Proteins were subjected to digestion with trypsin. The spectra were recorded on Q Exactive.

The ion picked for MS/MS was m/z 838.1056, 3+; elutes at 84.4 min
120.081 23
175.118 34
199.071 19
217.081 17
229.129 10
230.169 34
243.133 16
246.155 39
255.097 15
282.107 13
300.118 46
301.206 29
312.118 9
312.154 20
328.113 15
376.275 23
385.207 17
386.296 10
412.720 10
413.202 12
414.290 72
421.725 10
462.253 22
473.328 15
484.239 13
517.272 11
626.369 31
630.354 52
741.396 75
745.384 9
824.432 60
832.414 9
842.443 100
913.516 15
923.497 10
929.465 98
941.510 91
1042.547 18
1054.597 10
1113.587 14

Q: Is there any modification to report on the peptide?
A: Yes. Reportable: a TMT 6/10/11-plex tag on the N-terminus.

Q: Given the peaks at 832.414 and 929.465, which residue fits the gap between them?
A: Measured gap 97.051 versus residue mass 97.053: a match to proline (P).

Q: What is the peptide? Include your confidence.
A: (tmt)-ALPDDTVIESEALPSDIAAEAR
Confidence: confident
Alternatives: none found

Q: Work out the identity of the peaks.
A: 842.443 = b6+ | 929.465 = y9+ | 941.510 = b7+ | 741.396 = b5+ | 414.290 = b2+ | 824.432 = b6-H2O+ | 630.354 = y6+ | 300.118 = int PSD | 246.155 = y2+ | 175.118 = y1+ | 230.169 = whole tag | 626.369 = b4+ | 301.206 = b1+ | 199.071 = int DT-H2O | 1042.547 = y10+ | 385.207 = int IAAE | 217.081 = int DT | 243.133 = int IE | 328.113 = int PDD | 913.516 = a7+ | 1113.587 = y11+ | 484.239 = int PSDIA | 282.107 = int PSD-H2O | 413.202 = int LPSD | 517.272 = y5+ | 1054.597 = b8+ | 386.296 = a2+ | 229.129 = y2-NH3+ | 923.497 = b7-H2O+ | 832.414 = y8+ | 745.384 = y7+

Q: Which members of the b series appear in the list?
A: b1, b2, b4, b5, b6, b7 and b8.

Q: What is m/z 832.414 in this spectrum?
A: m/z 832.414 is labelled y8+, which refers to the last 8 residues (SDIAAEAR), charge 1+.

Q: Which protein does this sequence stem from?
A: ATP-dependent RNA helicase DDX24 (DDX24, Q9GZR7), residues 297 to 318.

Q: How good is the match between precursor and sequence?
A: The theoretical m/z is 838.1042, which gives an error of +1.7 ppm.